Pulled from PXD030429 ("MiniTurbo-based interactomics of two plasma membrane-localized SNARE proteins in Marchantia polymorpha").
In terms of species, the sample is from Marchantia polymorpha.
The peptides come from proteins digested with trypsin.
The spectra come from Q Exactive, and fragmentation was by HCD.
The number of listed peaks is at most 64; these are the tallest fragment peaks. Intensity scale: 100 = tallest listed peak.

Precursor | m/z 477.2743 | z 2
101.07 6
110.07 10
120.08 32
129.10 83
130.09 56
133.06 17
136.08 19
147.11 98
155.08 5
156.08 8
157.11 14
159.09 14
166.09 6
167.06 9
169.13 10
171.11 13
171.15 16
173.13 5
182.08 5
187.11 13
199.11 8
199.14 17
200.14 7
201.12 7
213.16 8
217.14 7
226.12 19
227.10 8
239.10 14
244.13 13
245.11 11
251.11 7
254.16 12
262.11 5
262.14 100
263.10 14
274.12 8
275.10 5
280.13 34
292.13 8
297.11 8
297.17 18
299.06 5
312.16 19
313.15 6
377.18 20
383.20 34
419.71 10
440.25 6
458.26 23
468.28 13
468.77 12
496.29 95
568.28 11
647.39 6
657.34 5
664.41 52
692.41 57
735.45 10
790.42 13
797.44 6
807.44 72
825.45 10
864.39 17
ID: RPEIPVDK (confidence 99%)
Chemical formula: C42H72N12O13
Calculated mass: 952.5342 Da
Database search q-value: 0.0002
Neutral mass: 952.534 Da
Order not shown by the fragments: none
Peaks accounted for: 129.10 [y1-H2O]; 130.09 [y1-NH3]; 147.11 [y1]; 199.11 [internal PE-CO]; 227.10 [internal PE]; 244.13 [y2-H2O]; 245.11 [y2-NH3]; 254.16 [b2]; 262.14 [y2]; 297.17 [b5++]; 312.16 [internal PVD]; 383.20 [b3]; 440.25 [y4-H2O]; 458.26 [y4]; 496.29 [b4]; 664.41 [a6]; 692.41 [b6]; 797.44 [y7]; 807.44 [b7]